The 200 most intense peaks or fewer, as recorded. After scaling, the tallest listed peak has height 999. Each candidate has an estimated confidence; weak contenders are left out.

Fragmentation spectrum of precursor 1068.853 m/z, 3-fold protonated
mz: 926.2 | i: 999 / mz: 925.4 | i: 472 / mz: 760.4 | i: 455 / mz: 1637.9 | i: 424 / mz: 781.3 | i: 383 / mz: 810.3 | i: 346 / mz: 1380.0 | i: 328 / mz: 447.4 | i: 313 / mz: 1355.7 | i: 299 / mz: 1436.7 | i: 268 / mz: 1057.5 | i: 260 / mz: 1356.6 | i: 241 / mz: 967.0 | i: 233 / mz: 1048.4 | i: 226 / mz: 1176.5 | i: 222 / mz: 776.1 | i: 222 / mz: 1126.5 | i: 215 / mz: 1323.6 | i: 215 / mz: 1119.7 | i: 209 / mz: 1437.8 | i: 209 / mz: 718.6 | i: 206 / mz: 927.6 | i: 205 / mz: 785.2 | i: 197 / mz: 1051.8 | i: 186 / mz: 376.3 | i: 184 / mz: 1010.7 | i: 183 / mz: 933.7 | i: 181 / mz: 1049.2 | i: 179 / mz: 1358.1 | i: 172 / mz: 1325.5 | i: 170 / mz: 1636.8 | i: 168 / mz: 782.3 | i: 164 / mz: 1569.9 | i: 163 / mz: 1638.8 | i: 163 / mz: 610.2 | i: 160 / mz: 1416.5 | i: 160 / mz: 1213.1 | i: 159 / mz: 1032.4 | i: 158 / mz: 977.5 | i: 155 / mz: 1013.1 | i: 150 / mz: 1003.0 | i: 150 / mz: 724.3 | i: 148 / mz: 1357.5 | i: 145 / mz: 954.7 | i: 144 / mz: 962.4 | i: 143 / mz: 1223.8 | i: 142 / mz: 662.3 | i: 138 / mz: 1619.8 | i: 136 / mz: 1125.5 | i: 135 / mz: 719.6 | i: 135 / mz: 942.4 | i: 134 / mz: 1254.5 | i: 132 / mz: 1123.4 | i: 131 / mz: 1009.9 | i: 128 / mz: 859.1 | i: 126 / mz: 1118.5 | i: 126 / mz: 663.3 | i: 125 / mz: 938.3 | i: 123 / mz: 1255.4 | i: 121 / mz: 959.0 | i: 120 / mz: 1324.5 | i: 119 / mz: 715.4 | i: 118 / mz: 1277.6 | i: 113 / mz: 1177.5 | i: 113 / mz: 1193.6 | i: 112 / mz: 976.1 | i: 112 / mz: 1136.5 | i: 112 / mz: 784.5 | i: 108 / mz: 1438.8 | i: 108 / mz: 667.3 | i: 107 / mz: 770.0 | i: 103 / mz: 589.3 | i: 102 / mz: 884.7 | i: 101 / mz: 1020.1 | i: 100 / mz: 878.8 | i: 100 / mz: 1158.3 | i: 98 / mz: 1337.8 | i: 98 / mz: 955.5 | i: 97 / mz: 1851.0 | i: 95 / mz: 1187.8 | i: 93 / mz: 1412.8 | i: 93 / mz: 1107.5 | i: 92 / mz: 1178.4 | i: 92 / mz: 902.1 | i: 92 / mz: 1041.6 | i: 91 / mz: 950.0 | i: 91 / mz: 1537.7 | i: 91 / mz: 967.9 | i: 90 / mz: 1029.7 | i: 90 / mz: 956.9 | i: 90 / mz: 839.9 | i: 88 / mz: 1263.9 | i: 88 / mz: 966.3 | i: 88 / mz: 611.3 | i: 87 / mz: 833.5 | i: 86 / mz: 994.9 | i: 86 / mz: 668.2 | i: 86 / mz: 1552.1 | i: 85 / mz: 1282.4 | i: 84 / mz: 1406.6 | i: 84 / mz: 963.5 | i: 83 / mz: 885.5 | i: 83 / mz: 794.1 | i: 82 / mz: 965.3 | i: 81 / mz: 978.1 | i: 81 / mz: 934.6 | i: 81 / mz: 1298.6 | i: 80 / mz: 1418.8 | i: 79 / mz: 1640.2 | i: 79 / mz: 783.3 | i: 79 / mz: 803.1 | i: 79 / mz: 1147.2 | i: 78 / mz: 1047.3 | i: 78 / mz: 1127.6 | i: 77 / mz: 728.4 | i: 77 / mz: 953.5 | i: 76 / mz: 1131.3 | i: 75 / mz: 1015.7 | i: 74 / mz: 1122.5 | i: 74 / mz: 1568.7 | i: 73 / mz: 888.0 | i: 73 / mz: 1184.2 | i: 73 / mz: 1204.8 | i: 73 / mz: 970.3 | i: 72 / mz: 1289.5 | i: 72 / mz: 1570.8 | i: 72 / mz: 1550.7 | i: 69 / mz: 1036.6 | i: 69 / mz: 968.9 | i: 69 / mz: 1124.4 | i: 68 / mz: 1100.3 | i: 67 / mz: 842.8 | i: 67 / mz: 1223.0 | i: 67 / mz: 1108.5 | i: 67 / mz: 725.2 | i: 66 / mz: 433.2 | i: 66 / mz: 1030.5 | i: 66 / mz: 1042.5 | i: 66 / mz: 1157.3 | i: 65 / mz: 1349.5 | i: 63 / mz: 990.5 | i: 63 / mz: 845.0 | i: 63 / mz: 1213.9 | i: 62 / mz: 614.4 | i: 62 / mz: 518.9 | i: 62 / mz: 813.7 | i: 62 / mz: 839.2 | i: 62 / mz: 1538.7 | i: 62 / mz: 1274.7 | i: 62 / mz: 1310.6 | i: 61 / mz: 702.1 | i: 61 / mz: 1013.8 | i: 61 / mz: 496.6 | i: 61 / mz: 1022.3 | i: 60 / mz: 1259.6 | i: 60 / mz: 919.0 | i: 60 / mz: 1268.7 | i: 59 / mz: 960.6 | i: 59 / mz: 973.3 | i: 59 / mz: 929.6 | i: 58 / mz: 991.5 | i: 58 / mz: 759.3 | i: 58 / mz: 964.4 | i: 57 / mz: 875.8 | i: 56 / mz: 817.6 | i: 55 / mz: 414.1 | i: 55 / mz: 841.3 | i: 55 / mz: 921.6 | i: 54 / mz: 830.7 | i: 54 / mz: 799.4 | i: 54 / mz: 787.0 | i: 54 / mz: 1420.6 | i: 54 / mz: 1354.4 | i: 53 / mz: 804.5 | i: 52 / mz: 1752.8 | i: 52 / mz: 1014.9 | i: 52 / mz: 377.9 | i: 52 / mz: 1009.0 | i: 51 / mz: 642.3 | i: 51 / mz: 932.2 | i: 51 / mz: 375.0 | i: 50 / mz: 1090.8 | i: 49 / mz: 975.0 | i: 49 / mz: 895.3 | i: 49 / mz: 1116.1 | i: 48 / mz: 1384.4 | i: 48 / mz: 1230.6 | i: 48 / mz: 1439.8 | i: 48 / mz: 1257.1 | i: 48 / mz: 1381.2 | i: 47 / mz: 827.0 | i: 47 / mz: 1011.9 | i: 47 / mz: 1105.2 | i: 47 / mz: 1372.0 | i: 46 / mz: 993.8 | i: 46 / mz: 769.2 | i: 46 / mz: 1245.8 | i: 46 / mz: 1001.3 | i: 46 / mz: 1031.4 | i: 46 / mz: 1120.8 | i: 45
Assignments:
  376.3 y1 +K[+229.1629]
  447.4 y2 +A
  610.2 y3 +Y
  667.3 y4 +G
  724.3 y5 +G
  781.3 y6 +G
  953.5 y8 +N[+0.9840]G
  1125.5 y10 +DG
  1254.5 y11 +E
  1355.7 y12 +T
  1568.7 y14 +NV
  1136.5 y21^2
  715.4 b4
  990.5 b7 +SMG
  1176.5 b9 +GE
  1323.6 b10 +F
  1436.7 b11 +L
  1537.7 b12 +T
  1636.8 b13 +V
  925.4 b15^2 +NV
  976.1 b16^2 +T
  1126.5 b19^2 +EDG
  1380.0 b25^2
  1107.5 y10-18
  810.3 b13-18^2
  967.0 b16-18^2
  962.4 a7
  725.2 y5+i
  782.3 y6+i
  1177.5 b9+i
  1255.4 y11+i
  1324.5 b10+i
  1356.6 y12+i
  1437.8 b11+i
  1538.7 b12+i
Best match: [+229.1629]-DQIESMGGEFLTVNVTEDGN[+0.9840]GGGGYAK[+229.1629]
Estimated confidence: 95%
Alternative assignments: none in contention
Molecular formula: C131[13C]8H216N32[15N]2O50S | Calculated monoisotopic mass: 3203.5334 Da | Intensity explained: 28% | Backbone bonds with an ion: 18 of 26 | Protein match: NAD(P) transhydrogenase, mitochondrial (PAPYR_8461, B0F474) | Species: Paratrimastix pyriformis | Neutral mass: 3203.537 Da

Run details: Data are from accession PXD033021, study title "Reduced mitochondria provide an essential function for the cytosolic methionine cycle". The sample material stems from Paratrimastix pyriformis. The enzyme used for digestion was trypsin. Recorded with CID fragmentation (instrument: Orbitrap Fusion). Fragment m/z values are accurate only to about 0.5.